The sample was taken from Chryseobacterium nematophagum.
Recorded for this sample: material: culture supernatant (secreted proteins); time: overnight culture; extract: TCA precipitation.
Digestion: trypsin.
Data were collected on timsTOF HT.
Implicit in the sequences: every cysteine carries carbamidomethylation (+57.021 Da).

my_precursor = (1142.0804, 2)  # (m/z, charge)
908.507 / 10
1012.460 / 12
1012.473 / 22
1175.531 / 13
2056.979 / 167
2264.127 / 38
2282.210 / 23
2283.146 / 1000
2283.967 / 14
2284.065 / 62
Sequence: IIPLNDEITVYPAHGAGSACGK [tentative, 60%] or something unlisted [tentative, 40%]
Fragment annotation:
2283.15	p
2056.98	y20
1175.53	y12
1012.46	y11
908.51	b8